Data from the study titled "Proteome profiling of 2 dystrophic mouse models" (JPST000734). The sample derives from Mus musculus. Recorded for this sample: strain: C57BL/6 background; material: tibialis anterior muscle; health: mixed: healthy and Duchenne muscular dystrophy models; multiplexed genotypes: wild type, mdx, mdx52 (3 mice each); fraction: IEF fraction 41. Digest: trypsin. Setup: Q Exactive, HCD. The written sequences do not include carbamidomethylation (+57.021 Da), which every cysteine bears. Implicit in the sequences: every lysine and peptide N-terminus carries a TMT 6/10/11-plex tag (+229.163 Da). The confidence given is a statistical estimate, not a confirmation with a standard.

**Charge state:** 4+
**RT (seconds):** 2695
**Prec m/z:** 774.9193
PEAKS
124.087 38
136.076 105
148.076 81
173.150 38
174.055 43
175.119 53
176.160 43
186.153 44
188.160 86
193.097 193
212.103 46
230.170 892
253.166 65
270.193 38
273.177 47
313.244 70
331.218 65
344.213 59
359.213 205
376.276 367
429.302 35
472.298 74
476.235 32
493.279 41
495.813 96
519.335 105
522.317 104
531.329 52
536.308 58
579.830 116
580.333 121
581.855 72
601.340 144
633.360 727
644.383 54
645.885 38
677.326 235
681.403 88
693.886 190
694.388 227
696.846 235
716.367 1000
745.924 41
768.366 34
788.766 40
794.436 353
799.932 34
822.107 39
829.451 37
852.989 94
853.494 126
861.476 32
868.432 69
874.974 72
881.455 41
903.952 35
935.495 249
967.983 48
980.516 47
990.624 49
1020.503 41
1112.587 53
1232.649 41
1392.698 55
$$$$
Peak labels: 376.276 (y1 +K) | 536.308 (y2 +C) | 633.360 (y3 +P) | 990.624 (y4 +K) | 495.813 (y4^2) | 531.329 (y5^2 +A) | 581.855 (y6^2 +T) | 645.885 (y7^2 +Q) | 681.403 (y8^2 +A) | 745.924 (y9^2 +E) | 852.989 (y11^2 +TL) | 794.436 (y16^3) | 359.213 (b1 +E) | 472.298 (b2 +L) | 601.340 (b3 +E) | 716.367 (b4 +D) | 829.451 (b5 +L) | 493.279 (b6^2 +R) | 1392.698 (b9 +EYD) | 696.846 (b9^2) | 868.432 (b12^2 +TLE) | 903.952 (b13^2 +A) | 967.983 (b14^2 +Q) | 1232.649 (b17^2 +TAK) | 822.107 (b17^3) | 331.218 (a1) | 270.193 (LR internal) | 429.302 (AK internal) | 136.076 (imm Y) | 230.170 (intact tag) | 853.494 (y11^2 M+1)
Potential peptides:
- ELEDLREYDTLEAQTAKPCK 0.99
Chemical formula: C126[13C]12H225N30[15N]3O44S | Species: Mus musculus | Neutral mass: 3095.648 Da